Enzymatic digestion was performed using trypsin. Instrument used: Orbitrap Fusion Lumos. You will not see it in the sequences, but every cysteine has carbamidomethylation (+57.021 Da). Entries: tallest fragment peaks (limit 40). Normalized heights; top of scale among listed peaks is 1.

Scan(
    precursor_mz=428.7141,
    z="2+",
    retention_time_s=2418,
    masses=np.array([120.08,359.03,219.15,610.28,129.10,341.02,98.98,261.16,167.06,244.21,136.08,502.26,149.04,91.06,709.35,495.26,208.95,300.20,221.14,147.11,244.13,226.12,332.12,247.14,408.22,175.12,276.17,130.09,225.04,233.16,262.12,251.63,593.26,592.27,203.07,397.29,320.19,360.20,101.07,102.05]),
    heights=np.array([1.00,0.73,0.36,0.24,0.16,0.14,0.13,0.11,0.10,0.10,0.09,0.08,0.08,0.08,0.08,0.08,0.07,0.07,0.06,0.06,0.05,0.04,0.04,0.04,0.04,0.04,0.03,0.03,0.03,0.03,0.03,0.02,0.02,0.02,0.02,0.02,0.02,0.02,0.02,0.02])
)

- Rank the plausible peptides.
  FVDSFNK (99%)

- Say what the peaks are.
  120.08 -> F immonium, 129.10 -> y1-H2O, 130.09 -> y1-NH3, 147.11 -> y1, 203.07 -> int. DS, 219.15 -> a2, 244.13 -> y2-NH3, 247.14 -> b2, 261.16 -> y2, 262.12 -> int. FN, 408.22 -> y3, 495.26 -> y4, 592.27 -> y5-H2O, 593.26 -> y5-NH3, 610.28 -> y5, 709.35 -> y6

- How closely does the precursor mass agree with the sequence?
  Calc. m/z 428.7136, error +1.1 ppm.